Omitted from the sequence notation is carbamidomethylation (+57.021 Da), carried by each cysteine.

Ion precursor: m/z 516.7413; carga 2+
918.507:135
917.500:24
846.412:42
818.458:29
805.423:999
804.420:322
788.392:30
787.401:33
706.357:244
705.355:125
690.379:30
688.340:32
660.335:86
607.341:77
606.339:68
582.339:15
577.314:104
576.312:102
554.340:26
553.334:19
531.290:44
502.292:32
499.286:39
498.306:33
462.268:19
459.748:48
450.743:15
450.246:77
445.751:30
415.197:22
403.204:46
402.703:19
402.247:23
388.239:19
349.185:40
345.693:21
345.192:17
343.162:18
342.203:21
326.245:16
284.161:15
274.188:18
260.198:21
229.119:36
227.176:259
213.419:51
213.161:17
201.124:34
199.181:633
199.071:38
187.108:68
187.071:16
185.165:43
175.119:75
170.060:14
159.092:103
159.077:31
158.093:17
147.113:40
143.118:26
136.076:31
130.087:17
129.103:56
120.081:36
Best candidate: DAWEEVQR 0.90
PTMs: none
Elemental formula: C44H65N13O16
Monoisotopic mass: 1031.4672 Da
Explained intensity: 9%
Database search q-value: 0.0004
Source protein: ADP-ribosylation factor guanine nucleotide-exchange factor 1 (brefeldin A-inhibited) (arfgef1, A0A2R8Q904)
Position in protein: 1763-1770
Taxon: Danio rerio
Stretches of unproven order: D1-A2, V6-Q7
Peak annotations:
158.093 → y1-17
159.077 → a2
159.092 → imm W
175.119 → y1
187.071 → b2
402.247 → y3
415.197 → y6-17^2
531.290 → y4
660.335 → y5
846.412 → y6

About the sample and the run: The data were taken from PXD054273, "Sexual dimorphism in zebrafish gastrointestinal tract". This sample is of Danio rerio origin. Conditions of this sample: material: gastrointestinal tract. Enzymatic digestion was performed using trypsin. Peptides were fragmented with HCD and the spectra were recorded on Q Exactive HF.